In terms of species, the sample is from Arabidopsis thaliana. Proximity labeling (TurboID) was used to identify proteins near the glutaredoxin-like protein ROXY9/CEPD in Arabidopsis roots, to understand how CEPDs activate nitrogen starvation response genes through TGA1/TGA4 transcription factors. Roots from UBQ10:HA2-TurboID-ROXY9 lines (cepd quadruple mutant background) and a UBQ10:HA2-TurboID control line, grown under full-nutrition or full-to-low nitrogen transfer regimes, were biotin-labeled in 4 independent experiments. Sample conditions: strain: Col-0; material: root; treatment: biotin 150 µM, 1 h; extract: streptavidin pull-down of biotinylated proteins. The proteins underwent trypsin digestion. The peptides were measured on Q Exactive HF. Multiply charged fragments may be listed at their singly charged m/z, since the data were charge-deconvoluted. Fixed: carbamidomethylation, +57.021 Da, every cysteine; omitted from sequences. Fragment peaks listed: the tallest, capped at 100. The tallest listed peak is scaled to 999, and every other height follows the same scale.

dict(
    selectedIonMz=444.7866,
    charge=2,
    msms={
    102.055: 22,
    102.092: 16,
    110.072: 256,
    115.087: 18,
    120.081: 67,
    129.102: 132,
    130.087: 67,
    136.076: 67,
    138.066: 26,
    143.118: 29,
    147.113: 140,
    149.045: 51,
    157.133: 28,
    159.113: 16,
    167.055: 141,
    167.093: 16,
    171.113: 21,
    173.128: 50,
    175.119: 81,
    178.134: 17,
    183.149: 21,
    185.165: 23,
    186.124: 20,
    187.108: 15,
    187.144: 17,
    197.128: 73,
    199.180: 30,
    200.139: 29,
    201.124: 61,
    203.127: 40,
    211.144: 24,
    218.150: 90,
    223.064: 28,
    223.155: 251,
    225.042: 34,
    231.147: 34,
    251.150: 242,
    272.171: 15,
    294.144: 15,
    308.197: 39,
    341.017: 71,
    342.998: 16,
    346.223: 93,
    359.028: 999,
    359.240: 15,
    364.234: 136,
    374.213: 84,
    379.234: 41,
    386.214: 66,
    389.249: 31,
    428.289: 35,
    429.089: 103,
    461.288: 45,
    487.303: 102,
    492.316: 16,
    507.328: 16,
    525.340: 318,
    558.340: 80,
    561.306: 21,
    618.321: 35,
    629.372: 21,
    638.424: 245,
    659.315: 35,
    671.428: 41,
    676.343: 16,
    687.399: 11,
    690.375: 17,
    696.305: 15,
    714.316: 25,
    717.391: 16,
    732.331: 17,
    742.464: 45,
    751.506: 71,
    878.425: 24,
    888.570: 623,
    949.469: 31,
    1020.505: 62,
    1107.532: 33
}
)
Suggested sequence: HIIPPLAK, 0.50 / HLLPPIAK, 0.50
I/L variants: identical fragment masses.
Peaks accounted for under the best match: 110.072 -> Imm-H; 129.102 -> y1-18; 130.087 -> y1-17; 147.113 -> y1; 200.139 -> y2-18; 201.124 -> y2-17; 218.150 -> y2; 223.155 -> a2; 231.147 -> b4^2+; 251.150 -> b2; 308.197 -> IPP internal; 346.223 -> b3-18; 364.234 -> b3; 379.234 -> PPLA internal; 428.289 -> y4; 461.288 -> b4; 525.340 -> y5; 558.340 -> b5; 638.424 -> y6; 671.428 -> b6; 742.464 -> b7; 751.506 -> y7; 888.570 -> p